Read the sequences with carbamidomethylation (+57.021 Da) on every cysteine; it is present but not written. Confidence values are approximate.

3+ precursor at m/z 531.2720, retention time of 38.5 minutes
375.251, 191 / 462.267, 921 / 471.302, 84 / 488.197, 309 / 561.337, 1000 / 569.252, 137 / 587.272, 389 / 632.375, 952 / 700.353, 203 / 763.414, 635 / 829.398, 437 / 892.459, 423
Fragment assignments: 462.267 is y4 | 561.337 is y5 +V | 632.375 is y6 +A | 763.414 is y7 +M | 892.459 is y8 +E | 488.197 is b4 | 587.272 is b5 +V | 700.353 is b6 +I | 829.398 is b7 +E | 569.252 is b5-H2O
Candidate sequences:
1. TQEEVIEMAVSSIR, confident, 99%
Modifications: none | Elemental formula: C66H114N18O25S | Precursor error: +1.2 ppm | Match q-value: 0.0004 | Precursor neutral mass: 1590.794 Da

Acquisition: Species of origin: Arabidopsis thaliana. The sample: strain: Col-0; time: 2.5 weeks growth; medium: soil, 16 hour photoperiod. Protease for the digest: trypsin. Spectra from Q Exactive.